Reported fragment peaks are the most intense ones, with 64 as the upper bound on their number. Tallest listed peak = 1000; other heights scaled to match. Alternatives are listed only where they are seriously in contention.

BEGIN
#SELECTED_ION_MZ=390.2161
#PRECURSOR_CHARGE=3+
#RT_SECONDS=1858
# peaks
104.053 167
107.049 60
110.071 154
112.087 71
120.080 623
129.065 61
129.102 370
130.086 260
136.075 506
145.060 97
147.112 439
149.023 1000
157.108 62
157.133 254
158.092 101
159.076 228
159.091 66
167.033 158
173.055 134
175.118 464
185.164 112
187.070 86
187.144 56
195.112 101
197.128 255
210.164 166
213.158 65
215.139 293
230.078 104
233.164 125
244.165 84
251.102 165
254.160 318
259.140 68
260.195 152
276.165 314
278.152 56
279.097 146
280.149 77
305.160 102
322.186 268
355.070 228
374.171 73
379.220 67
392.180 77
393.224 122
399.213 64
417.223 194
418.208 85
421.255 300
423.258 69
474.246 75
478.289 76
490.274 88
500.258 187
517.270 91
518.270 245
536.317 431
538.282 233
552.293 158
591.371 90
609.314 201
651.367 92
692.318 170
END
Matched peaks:
147.112 → y1
260.195 → y2
423.258 → y3
538.282 → y4
651.367 → y5
254.160 → b2
417.223 → b3
518.270 → b4
129.102 → y1-H2O
130.086 → y1-NH3
399.213 → b3-H2O
500.258 → b4-H2O
490.274 → a4
392.180 → internal LDY
112.087 → immonium R-NH3
136.075 → immonium Y
Interpretation: RPYTLDYIK
Confidence in the match: 99%
Chemical formula: C55H85N13O15; Theoretical neutral mass: 1167.6288 Da; Error: -2.0 ppm; Matched intensity: 28%; Cleavages seen: 7 of 8; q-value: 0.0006
Probable co-eluting peptide: DGGMVFR/2 at m/z 391.19, with b2 173.055, y1 175.118, b3 230.078, y2 322.186, y3 421.255, y4 552.293, y5 609.314

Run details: Protease for the digest: trypsin. Acquisition instrument: Q Exactive HF.